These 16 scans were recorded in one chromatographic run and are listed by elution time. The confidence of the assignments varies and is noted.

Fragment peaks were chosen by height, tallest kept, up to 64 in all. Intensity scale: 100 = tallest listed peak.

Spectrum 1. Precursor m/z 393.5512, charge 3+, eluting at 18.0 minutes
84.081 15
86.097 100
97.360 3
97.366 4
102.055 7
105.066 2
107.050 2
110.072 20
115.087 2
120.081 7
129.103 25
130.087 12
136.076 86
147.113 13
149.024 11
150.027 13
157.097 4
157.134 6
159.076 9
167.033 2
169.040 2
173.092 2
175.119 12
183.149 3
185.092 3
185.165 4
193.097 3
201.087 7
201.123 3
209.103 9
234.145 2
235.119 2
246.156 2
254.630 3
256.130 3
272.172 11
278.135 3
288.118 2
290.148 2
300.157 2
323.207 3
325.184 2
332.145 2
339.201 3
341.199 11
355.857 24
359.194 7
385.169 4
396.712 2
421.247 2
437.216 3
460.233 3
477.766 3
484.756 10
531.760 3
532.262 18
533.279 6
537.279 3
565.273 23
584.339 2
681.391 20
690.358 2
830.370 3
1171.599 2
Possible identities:
1. LPSAEPPKPDK [strong]
Theoretical neutral mass: 1177.6343 Da | Mass error: -2.1 ppm | Backbone bonds with an ion: 6 of 10 | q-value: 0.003 | Organism: Paracoccus denitrificans | Stretches of unproven order: S3-E5, P7-K8, P9-D10
Assigned peaks: 84.081: imm(K-NH3), 86.097: imm(L/I), 102.055: imm(E), 129.103: y1-H2O, 130.087: y1-NH3, 147.113: y1, 183.149: a2, 256.130: internal-PSA, 288.118: internal-SAE, 323.207: internal-PPK, 341.199: y6^2, 355.857: y10^3, 359.194: y3, 385.169: internal-PSAE, 396.712: y7-H2O^2, 484.756: y9^2, 533.279: y10^2, 584.339: y5, 681.391: y6

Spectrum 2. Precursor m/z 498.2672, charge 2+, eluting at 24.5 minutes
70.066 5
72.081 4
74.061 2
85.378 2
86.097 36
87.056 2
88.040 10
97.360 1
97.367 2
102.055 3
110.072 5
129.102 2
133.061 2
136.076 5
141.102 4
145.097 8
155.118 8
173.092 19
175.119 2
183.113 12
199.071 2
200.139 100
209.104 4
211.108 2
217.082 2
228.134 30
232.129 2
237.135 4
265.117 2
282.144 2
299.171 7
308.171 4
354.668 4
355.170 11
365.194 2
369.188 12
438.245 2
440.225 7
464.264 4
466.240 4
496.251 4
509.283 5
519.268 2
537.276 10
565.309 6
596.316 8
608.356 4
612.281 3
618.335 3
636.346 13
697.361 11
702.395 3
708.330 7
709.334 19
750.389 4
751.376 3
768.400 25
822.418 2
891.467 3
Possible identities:
1. HVAAEELAR [very weak]
Assigned peaks: 72.081: imm(V), 86.097: imm(L/I), 102.055: imm(E), 110.072: imm(H), 175.119: y1, 237.135: b2, 308.171: b3, 750.389: b7

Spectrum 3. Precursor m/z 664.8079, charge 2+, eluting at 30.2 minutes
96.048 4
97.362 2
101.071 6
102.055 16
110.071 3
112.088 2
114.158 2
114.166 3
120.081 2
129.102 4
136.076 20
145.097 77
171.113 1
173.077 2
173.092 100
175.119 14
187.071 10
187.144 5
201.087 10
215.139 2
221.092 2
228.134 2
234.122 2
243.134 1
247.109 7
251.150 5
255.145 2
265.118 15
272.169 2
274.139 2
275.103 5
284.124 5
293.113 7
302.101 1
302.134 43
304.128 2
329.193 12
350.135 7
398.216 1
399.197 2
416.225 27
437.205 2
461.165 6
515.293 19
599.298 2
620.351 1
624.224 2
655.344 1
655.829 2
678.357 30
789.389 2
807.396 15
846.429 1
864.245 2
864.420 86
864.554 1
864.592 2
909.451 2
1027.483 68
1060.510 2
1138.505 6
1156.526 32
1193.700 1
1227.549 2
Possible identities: unidentified

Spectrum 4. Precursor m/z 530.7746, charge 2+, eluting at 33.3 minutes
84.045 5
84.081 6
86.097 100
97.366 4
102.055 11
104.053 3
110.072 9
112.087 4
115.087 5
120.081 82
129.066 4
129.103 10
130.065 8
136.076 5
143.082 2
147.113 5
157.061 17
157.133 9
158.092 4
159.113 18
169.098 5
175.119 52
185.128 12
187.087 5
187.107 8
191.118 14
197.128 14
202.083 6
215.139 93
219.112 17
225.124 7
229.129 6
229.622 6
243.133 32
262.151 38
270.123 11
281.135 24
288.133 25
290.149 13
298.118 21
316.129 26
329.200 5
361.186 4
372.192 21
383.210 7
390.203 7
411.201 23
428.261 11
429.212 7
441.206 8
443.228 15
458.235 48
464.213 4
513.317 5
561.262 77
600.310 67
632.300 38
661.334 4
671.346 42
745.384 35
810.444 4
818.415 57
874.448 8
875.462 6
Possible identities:
1. EIFAAAPADR [very strong]
Theoretical neutral mass: 1059.5349 Da | Mass error: -0.2 ppm | Backbone bonds with an ion: 7 of 9 | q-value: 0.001 | Organism: Paracoccus denitrificans | Stretches of unproven order: E1-I2
Assigned peaks: 84.045: imm(E-H2O), 86.097: imm(L/I), 102.055: a1, 112.087: imm(R-NH3), 115.087: internal-AA-CO, 120.081: imm(F), 143.082: internal-AA, 158.092: y1-NH3, 169.098: internal-AP, 175.119: y1, 191.118: internal-FA-CO, 215.139: a2, 219.112: internal-FA, 225.124: b2-H2O, 243.133: b2, 290.149: y2, 361.186: y3, 372.192: b3-H2O, 390.203: b3, 441.206: y4-NH3, 443.228: b4-H2O, 458.235: y4, 600.310: y6, 671.346: y7, 818.415: y8
Likely co-fragmented peptide: EWLAPSDSR (2+), giving 262.151: y2, 316.129: b2, 429.212: b3, 464.213: y4, 561.262: y5, 632.300: y6, 745.384: y7

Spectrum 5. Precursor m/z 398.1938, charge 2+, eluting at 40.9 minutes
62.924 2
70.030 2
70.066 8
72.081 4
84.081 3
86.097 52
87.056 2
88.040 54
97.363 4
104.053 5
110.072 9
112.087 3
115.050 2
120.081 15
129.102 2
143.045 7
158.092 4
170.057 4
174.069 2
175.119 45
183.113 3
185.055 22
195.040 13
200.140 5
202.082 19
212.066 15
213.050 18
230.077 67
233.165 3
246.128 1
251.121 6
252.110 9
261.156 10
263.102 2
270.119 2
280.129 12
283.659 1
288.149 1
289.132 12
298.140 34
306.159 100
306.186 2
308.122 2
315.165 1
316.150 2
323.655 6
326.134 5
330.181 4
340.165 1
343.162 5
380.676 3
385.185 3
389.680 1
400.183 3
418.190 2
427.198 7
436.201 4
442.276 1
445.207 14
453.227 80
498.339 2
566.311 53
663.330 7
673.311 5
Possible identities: unidentified

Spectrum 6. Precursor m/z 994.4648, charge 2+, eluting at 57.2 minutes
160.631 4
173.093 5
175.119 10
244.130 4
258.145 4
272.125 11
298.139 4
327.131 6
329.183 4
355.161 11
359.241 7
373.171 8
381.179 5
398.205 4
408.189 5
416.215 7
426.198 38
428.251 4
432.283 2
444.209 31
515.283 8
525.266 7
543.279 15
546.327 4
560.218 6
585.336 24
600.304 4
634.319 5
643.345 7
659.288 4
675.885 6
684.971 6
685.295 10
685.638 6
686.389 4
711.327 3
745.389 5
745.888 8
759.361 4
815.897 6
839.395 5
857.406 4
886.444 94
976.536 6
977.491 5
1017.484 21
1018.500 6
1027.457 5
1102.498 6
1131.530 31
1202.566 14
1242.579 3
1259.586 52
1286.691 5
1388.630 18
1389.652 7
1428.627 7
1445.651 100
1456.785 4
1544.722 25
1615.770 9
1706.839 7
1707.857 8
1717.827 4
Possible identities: not identified

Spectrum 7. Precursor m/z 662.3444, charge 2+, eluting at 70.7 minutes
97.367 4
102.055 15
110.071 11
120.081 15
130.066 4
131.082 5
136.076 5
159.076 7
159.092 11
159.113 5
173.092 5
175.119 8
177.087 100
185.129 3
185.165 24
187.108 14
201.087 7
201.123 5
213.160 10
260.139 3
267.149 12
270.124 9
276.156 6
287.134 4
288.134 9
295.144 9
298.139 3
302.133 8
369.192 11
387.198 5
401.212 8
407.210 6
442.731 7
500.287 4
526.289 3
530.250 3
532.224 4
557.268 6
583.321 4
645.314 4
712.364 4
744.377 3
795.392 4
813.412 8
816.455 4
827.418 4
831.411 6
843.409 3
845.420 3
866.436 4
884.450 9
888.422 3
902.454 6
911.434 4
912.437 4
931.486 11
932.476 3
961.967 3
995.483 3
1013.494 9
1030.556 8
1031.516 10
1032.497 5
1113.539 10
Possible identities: not identified

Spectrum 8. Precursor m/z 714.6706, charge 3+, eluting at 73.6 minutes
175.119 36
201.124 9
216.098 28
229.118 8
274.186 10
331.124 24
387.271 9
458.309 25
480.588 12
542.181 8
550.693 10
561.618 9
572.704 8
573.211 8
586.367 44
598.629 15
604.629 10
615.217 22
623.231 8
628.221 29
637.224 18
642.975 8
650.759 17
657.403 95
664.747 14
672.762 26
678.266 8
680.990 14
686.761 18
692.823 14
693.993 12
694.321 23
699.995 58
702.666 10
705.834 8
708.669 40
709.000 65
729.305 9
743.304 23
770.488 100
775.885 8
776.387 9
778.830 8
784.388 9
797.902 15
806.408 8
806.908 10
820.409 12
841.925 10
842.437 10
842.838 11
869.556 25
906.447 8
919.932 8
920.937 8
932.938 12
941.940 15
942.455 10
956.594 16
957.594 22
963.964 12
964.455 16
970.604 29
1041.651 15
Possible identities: unidentified

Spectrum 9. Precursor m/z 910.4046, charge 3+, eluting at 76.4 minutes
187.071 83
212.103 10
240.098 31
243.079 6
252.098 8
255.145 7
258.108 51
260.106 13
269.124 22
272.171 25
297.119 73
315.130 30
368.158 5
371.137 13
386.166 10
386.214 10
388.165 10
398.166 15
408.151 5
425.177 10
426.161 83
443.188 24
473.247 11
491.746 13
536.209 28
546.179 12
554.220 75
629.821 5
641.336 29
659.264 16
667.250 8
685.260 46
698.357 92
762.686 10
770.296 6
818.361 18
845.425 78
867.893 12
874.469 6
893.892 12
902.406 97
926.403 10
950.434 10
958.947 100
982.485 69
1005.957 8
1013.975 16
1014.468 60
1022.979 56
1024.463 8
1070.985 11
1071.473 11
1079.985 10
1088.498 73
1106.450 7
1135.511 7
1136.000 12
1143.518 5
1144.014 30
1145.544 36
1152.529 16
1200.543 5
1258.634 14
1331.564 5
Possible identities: unidentified

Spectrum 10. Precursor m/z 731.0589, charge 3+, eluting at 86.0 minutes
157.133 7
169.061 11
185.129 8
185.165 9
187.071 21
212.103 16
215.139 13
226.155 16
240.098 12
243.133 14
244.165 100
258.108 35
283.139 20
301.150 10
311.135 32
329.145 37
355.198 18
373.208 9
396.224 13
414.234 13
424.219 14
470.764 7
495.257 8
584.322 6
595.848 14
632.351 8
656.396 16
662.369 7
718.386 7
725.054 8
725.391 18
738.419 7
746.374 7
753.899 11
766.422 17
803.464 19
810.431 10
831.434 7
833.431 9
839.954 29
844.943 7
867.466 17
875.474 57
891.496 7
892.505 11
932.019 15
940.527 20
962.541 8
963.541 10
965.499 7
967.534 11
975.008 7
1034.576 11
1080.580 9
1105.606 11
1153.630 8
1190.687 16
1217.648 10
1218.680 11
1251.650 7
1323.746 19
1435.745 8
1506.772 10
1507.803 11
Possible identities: unknown

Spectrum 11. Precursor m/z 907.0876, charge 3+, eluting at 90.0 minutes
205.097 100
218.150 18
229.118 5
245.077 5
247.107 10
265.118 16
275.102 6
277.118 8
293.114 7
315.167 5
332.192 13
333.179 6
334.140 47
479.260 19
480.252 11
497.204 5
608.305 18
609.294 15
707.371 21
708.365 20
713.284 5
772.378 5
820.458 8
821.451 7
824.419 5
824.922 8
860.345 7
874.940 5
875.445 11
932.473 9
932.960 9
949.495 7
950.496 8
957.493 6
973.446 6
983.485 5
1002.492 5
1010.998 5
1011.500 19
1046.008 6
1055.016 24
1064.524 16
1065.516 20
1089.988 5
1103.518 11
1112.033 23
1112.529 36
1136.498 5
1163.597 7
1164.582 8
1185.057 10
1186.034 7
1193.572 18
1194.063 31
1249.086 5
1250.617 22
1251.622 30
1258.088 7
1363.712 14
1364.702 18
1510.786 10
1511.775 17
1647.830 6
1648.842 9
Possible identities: no reliable match

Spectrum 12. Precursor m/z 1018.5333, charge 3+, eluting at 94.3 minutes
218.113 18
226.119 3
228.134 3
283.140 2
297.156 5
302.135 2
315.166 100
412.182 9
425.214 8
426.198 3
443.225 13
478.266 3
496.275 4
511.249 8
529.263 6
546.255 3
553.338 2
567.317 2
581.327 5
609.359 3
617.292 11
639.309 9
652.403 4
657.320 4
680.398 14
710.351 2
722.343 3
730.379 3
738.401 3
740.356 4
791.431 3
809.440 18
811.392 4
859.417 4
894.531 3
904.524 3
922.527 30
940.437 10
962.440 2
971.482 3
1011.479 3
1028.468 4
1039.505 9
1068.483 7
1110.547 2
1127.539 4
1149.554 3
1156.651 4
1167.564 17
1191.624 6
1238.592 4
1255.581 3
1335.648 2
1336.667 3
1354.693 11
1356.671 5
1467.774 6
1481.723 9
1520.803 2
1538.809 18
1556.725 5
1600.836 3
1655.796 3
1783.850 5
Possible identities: no peptide assigned

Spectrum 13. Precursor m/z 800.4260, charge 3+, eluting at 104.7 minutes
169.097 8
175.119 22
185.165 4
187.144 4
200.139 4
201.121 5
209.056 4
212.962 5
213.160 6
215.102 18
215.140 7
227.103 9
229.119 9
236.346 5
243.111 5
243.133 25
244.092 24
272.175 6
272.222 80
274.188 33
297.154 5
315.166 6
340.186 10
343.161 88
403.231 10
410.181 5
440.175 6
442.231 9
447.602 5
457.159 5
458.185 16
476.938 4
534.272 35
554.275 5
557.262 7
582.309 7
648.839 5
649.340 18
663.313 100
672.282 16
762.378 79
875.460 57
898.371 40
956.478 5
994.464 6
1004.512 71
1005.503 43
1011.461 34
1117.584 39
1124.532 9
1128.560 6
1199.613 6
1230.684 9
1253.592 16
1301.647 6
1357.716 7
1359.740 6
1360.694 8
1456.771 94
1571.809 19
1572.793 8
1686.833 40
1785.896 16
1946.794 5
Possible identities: not identified

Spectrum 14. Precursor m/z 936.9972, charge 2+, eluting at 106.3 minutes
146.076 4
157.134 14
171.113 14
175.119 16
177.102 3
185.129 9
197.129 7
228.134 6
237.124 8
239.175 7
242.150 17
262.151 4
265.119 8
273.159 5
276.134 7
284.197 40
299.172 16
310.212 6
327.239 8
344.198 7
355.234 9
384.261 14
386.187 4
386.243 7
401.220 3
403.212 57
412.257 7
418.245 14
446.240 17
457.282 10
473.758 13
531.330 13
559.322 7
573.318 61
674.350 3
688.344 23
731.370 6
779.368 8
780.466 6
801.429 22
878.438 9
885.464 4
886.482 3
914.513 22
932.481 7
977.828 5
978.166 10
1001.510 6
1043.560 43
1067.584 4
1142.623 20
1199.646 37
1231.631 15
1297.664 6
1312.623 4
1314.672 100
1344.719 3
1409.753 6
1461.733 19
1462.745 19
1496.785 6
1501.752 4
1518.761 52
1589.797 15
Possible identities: no peptide assigned
A peptide near this m/z would explain some peaks: LGLAGFNGVELLDGLPMR (2+), giving 171.113: b2, 175.119: y1, 284.197: b3, 355.234: b4, 403.212: y3, 412.257: b5, 559.322: b6, 573.318: y5, 688.344: y6, 801.429: y7, 914.513: y8, 1043.560: y9, 1142.623: y10, 1199.646: y11

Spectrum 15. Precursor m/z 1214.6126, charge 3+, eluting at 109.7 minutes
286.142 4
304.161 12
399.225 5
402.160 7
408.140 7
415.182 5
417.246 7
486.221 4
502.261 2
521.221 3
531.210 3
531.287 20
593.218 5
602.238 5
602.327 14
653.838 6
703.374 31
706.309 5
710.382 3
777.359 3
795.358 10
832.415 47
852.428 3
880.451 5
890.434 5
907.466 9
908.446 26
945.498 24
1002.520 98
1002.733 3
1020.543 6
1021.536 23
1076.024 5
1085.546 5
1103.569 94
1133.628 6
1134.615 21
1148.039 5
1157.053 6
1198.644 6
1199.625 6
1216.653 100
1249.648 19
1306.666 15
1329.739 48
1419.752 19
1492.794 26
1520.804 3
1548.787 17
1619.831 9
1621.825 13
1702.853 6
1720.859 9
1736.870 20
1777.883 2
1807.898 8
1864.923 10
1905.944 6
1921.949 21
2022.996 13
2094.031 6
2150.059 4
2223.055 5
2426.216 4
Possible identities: no confident match
A peptide near this m/z would explain some peaks: GAEANHTLILIDGIEATGGADEYILTGLETANIER (3+), giving 304.161: y2, 417.246: y3, 531.287: y4, 602.327: y5, 703.374: y6, 832.415: y7, 907.466: b9, 945.498: y8, 1002.520: y9, 1020.543: b10, 1103.569: y10, 1133.628: b11, 1216.653: y11, 1329.739: y12, 1492.794: y13, 1736.870: y15, 1807.898: y16, 1864.923: y17, 1921.949: y18, 2022.996: y19, 2094.031: y20

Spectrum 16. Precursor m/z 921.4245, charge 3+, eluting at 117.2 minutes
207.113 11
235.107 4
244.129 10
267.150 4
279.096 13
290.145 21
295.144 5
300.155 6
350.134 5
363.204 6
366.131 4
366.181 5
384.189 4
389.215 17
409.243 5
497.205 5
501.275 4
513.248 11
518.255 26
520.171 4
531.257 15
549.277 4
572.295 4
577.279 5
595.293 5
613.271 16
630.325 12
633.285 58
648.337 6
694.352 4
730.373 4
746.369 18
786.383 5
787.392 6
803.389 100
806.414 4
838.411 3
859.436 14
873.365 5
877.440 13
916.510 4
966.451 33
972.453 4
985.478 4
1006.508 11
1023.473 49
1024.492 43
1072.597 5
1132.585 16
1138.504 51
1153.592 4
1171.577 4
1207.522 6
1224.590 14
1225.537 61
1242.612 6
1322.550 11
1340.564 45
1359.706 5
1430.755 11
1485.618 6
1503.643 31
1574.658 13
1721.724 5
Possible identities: none found

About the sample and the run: Organism of origin: Paracoccus denitrificans SD1. Sample conditions: material: cells. The protease here was trypsin. How were the spectra acquired? On Orbitrap Exploris 480, using HCD.